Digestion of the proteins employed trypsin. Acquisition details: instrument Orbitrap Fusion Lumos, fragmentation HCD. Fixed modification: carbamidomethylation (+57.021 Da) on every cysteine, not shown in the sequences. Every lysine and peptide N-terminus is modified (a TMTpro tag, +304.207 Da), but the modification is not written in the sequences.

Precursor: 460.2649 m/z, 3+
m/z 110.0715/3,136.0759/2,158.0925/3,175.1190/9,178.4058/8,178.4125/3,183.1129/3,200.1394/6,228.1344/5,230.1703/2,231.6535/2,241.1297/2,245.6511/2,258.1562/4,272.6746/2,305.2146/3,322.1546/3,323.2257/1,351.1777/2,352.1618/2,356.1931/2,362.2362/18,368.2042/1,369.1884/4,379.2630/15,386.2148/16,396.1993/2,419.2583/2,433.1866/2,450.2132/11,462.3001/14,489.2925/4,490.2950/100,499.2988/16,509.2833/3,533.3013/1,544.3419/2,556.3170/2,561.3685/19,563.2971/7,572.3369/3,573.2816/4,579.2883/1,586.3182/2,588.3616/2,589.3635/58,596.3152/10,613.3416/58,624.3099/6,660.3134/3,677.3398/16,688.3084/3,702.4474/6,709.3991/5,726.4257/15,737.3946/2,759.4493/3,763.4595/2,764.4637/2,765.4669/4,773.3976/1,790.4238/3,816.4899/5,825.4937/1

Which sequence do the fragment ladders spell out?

The precursor has m/z 460.2649 and charge 3+, which gives a neutral mass of 1377.773 Da.

The y series is read from the C-terminus and starts from water plus a proton (19.018):
y1 175.1190: +156.1012 = R
y2 322.1546: +147.0356 = M(+15.99)
y3 450.2132: +128.0586 = Q
y4 563.2971: +113.0839 = L/I
y5 677.3398: +114.0427 = N
y6 790.4238: +113.0840 = L/I
MH+ - last y ion: 588.36 = maybe Q + R, after taking off the terminal +304.21; order not shown

Series: b; read from: N-terminus; start: a proton (1.007):
b1 362.2362: +361.2289 = G with the terminal +304.21
b2 490.2950: +128.0588 = Q
b3 589.3635: +99.0685 = V
b4 702.4474: +113.0839 = L/I
b5 816.4899: +114.0425 = N

We match the spectrum to GQVLNIQM(+15.99)R, calculated mass 1377.772 Da. The mass differences alone cannot distinguish L from I.

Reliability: 99%
Peak annotations: y1-NH3 at 158.0925; y1 at 175.1190; int(QV-CO) at 200.1394; int(QV) at 228.1344; y2-CH4SO at 258.1562; cleaved tag at 305.2146; y2 at 322.1546; int(NIQ) at 356.1931; b1 at 362.2362; y3-CH4SO at 386.2148; y3-NH3 at 433.1866; y3 at 450.2132; a2 at 462.3001; b2 at 490.2950; y4-CH4SO at 499.2988; y8 2+ at 509.2833; a3 at 561.3685; y4 at 563.2971; b3-NH3 at 572.3369; b3 at 589.3635; y5-CH4SO at 613.3416; y5-NH3 at 660.3134; y5 at 677.3398; b4 at 702.4474; y6-CH4SO at 726.4257; y6-NH3 at 773.3976; y6 at 790.4238; b5 at 816.4899; y7-CH4SO at 825.4937